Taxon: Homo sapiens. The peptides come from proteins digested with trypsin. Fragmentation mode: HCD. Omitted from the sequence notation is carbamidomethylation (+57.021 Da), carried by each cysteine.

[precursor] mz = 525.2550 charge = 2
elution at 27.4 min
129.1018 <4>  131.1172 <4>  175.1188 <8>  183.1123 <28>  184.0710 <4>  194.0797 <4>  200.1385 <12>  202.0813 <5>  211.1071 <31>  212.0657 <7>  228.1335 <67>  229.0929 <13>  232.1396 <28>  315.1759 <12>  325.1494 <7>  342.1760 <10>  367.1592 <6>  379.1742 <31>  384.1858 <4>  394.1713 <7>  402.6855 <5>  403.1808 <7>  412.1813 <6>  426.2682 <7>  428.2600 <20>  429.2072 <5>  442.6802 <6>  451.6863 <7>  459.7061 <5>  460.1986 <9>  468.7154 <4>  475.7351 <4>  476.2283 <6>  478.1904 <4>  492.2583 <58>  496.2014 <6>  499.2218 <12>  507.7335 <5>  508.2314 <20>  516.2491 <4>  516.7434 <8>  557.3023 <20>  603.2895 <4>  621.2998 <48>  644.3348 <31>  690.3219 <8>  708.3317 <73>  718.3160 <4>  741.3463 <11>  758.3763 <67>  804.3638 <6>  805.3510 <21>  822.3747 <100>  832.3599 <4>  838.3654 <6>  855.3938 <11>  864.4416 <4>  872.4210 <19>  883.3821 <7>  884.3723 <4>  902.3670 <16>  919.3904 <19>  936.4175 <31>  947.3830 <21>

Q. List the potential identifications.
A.
  LNNSELM(+15.99)GR | 0.99

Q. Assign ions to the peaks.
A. 175.12 y1; 232.14 y2; 379.17 y3; 492.26 y4; 621.30 y5; 708.33 y6; 822.37 y7; 936.42 y8; 468.72 y8++; 228.13 b2; 342.18 b3; 429.21 b4; 315.18 y3-CH4SO; 428.26 y4-CH4SO; 557.30 y5-CH4SO; 603.29 y5-H2O; 644.33 y6-CH4SO; 690.32 y6-H2O; 758.38 y7-CH4SO; 804.36 y7-H2O; 805.35 y7-NH3; 402.69 y7-H2O++; 403.18 y7-NH3++; 872.42 y8-CH4SO; 919.39 y8-NH3; 459.71 y8-H2O++; 460.20 y8-NH3++; 211.11 b2-NH3; 325.15 b3-NH3; 412.18 b4-NH3; 200.14 a2; 516.25 precursor-H2O++; 516.74 precursor-NH3++; 184.07 int(NS-H2O); 202.08 int(NS); 229.09 int(NN)

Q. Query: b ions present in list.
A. b2, b3 and b4.

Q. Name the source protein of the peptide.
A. RNA-binding protein 34 (RBM34, P42696), residues 347 to 355.

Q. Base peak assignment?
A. For m/z 822.3747, the assignment is y7: the last 7 residues (NSELMGR), charge 1+.

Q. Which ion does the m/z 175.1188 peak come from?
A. Assignment for m/z 175.1188: y1, i.e. the last residue (R), charge 1+.